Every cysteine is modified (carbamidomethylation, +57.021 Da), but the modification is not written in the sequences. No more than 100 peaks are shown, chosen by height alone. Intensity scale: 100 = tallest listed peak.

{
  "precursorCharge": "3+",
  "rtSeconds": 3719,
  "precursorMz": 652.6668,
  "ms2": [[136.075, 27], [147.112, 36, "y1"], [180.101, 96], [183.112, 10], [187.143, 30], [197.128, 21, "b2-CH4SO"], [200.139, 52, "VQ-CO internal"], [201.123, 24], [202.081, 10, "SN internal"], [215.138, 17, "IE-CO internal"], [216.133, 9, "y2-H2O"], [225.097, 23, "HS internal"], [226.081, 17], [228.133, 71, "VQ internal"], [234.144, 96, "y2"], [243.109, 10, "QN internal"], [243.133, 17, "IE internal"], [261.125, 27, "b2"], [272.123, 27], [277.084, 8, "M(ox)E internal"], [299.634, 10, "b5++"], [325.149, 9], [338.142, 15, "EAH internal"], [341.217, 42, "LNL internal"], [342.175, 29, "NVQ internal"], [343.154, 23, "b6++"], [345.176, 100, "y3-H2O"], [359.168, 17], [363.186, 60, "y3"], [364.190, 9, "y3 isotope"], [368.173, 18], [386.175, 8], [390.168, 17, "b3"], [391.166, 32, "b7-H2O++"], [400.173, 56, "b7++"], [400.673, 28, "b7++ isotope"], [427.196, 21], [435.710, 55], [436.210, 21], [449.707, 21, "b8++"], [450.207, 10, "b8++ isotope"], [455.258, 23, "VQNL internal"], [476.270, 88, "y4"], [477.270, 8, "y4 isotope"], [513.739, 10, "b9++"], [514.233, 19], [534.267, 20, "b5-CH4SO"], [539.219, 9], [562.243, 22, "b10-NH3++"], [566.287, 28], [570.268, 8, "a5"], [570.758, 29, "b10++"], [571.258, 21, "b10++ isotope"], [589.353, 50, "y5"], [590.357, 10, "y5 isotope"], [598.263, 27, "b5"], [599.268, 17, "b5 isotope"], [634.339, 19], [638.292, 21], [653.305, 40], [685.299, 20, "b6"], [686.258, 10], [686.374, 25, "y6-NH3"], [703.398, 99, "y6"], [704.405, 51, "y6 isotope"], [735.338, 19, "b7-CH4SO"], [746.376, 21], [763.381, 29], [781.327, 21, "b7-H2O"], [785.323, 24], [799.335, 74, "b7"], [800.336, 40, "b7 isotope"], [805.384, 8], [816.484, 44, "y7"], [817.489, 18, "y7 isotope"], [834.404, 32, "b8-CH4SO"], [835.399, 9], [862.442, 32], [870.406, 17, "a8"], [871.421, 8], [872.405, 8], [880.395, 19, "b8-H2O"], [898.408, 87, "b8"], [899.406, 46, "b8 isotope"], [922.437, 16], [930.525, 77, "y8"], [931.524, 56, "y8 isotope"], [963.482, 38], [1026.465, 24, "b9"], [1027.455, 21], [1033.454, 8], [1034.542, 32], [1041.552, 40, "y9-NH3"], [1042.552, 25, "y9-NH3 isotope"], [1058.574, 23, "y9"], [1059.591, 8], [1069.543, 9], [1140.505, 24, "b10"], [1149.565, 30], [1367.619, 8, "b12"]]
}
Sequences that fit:
1. IM(ox)EAHSNVQNLNLIESK: 99%
Chemical formula: C82H138N24O29S | Precursor error: +0.2 ppm | Bond coverage: 14 of 16 | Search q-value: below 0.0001 | From protein: FERMT2 (MEDL_4522, A0A8S3PYD6) | Protein positions: 532-548 | Species: Mytilus edulis | Precursor neutral mass: 1954.979 Da

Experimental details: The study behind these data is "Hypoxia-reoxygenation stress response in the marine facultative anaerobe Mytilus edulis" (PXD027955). organism=Mytilus edulis. Sample details: material: digestive gland mitochondria; extract: phosphoprotein enrichment; treatment: normoxic control. Protease: trypsin. The spectra were recorded on Q Exactive.